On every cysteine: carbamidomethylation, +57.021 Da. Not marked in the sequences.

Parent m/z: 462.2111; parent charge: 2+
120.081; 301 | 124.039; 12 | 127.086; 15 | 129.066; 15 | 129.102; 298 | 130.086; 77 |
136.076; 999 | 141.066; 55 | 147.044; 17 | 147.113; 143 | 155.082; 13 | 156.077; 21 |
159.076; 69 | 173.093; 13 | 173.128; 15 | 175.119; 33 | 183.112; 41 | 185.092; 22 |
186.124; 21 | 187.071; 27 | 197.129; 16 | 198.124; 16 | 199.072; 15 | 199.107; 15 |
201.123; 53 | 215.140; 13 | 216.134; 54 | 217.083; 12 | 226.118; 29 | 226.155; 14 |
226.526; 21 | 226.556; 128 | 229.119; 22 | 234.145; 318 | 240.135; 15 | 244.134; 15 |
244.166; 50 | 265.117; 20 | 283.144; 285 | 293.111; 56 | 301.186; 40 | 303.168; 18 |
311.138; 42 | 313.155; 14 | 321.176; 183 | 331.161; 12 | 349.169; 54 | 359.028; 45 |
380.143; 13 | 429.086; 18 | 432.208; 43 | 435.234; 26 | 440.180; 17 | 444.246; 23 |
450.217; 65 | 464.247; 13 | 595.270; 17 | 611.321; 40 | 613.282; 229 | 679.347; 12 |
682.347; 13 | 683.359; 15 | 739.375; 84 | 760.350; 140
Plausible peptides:
  YFYESSK (confidence 99%)
Precursor mass error: +0.4 ppm; Matched intensity: 74%; Source protein: Uncharacterized protein (Ferpe_0079, H9U9P8); Organism: Fervidobacterium pennivorans; Observed mass: 922.408 Da
Fragment assignments: 136.08 (imm. Y), 234.15 (y(2)), 120.08 (imm. F), 129.10 (y(1)-H2O), 283.14 (a(2)), 613.28 (y(5)), 321.18 (y(3)), 147.11 (y(1)), 760.35 (y(6)), 130.09 (y(1)-NH3), 450.22 (y(4)), 293.11 (YE internal), 216.13 (y(2)-H2O), 432.21 (y(4)-H2O), 311.14 (b(2)), 265.12 (YE-CO internal), 303.17 (y(3)-H2O), 440.18 (FYE internal), 595.27 (y(5)-H2O), 199.07 (ES-H2O internal), 380.14 (YES internal), 217.08 (ES internal)

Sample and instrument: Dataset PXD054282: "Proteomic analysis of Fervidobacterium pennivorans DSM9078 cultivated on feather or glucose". Sample from Fervidobacterium pennivorans DSM 9078. Conditions of this sample: strain: DSM 9078; genome: CP003260. Proteolysis: trypsin. The experiment used Orbitrap Exploris 480 as its mass spectrometer.